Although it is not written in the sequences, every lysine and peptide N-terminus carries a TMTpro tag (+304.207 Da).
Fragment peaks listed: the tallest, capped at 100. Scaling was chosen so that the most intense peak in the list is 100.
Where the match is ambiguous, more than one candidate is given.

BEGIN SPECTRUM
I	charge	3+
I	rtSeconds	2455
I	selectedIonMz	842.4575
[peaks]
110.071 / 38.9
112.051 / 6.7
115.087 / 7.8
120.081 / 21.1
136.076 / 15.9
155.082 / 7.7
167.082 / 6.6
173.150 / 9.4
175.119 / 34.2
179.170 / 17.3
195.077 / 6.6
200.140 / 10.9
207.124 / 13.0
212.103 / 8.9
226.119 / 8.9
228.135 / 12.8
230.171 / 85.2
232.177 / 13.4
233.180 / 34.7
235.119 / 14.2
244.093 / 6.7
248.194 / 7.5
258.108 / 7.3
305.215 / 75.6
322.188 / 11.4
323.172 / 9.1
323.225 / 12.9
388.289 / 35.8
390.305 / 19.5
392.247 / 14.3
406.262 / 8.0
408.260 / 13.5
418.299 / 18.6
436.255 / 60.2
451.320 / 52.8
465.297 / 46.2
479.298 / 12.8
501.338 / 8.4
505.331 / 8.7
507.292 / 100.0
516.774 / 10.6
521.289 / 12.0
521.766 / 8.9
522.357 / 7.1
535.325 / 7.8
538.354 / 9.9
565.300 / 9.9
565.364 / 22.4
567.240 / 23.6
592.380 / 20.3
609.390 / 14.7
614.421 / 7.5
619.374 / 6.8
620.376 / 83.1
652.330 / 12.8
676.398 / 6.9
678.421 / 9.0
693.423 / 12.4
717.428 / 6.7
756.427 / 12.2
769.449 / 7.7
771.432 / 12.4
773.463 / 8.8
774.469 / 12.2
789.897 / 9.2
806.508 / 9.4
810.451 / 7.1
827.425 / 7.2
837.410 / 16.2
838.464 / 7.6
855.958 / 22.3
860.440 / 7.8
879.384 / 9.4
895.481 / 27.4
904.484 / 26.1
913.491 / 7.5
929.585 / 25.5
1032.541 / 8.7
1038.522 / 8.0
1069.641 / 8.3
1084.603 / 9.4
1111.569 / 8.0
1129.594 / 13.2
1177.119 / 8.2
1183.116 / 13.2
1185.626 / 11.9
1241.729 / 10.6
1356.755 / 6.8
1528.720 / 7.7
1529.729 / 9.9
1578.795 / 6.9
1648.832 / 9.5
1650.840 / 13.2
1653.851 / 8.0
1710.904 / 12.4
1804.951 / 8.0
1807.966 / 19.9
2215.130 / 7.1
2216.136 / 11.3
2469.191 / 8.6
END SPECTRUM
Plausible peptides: {"SEMGQLRQENELLQNK": "90%"}
Modified residues: only the fixed ones; Precursor error: -2.3 ppm; Share of listed intensity explained: 15%; From protein: Macoilin (MACO1, Q8N5G2); Protein positions: 423-438; Species: Homo sapiens
Explained peaks:
tag ion	305.215
y1	451.320
y2	565.364
b5	837.410
b1	392.247
b3	652.330
y3	693.423
b2	521.289
y4	806.508
b12++	860.440
y3-NH3	676.398

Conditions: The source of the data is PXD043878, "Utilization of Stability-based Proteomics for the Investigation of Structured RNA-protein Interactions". Sample organism: Homo sapiens. The protein sample was treated with trypsin for digestion. Instrument: Orbitrap Exploris 480 (fragmentation by HCD).